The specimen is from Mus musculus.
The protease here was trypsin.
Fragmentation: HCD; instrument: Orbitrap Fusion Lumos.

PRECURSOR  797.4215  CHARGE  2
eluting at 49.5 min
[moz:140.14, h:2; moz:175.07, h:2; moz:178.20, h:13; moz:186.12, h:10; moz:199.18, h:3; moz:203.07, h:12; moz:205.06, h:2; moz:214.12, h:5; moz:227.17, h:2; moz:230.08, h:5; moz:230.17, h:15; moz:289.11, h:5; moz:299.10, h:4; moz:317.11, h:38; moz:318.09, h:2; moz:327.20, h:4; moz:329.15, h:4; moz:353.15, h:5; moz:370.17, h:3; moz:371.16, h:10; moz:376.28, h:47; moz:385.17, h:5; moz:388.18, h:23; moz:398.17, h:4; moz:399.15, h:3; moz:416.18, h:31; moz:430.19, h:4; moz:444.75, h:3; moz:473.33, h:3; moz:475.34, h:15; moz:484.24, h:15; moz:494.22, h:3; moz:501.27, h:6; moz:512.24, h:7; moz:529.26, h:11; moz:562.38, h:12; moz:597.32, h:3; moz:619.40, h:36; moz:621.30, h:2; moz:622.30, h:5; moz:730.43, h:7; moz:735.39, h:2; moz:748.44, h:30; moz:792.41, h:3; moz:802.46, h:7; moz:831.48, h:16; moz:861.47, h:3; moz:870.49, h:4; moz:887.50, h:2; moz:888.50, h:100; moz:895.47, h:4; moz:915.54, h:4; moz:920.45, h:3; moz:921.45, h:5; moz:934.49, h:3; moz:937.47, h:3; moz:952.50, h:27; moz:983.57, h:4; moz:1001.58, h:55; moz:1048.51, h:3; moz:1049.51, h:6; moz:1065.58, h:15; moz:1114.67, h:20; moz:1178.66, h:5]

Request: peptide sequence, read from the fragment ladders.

A neutral mass of 1592.828 Da follows from the precursor at m/z 797.4215 with charge 2+.

Starting from water plus a proton (19.018), the y series reads from the C-terminus:
y1 376.28: +357.26 = K(+229.16)
y2 475.34: +99.06 = V
y3 562.38: +87.04 = S
y4 619.40: +57.02 = G
y5 748.44: +129.04 = E
y6 895.47: +147.03 = M(+15.99)
y7 952.50: +57.03 = G
y8 1065.58: +113.08 = L/I
y9 1178.66: +113.08 = L/I
Last y ion to MH+: 415.18 = a gap, not read here

b ladder as read from the N-terminus, with a proton (1.007) as the base:
b2 203.07: +202.06 = possibly A + M, or D + S (order not shown)
b3 317.11: +114.04 = N
b4 416.18: +99.07 = V
b5 529.26: +113.08 = L/I

So far the sequence reads (202.06 Da)NVLLGM[+15.9949]EGSVK[+229.1629], with masses in place of the unread parts. Leu and Ile weigh the same, so both are written L.

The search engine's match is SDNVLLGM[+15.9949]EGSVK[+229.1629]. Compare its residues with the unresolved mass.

202.06: SD, 202.059 by calculation
Calculated mass 1592.828 Da; observed 1592.828 Da.

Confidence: 99%
Peak annotations: 175.07 (a2) | 186.12 (internal-NV-CO) | 199.18 (internal-LL-CO) | 203.07 (b2) | 205.06 (internal-GM[+15.9949]) | 214.12 (internal-NV) | 227.17 (internal-LL) | 230.08 (internal-DN) | 230.17 (whole tag) | 289.11 (a3) | 299.10 (b3-H2O) | 317.11 (b3) | 327.20 (internal-NVL) | 329.15 (internal-DNV) | 376.28 (y1) | 388.18 (a4) | 398.17 (b4-H2O) | 399.15 (b4-NH3) | 416.18 (b4) | 475.34 (y2) | 501.27 (a5) | 512.24 (b5-NH3) | 529.26 (b5) | 562.38 (y3) | 619.40 (y4) | 730.43 (y5-H2O) | 748.44 (y5) | 831.48 (y6-CH4SO) | 888.50 (y7-CH4SO) | 895.47 (y6) | 934.49 (y7-H2O) | 952.50 (y7) | 1001.58 (y8-CH4SO) | 1065.58 (y8) | 1114.67 (y9-CH4SO) | 1178.66 (y9)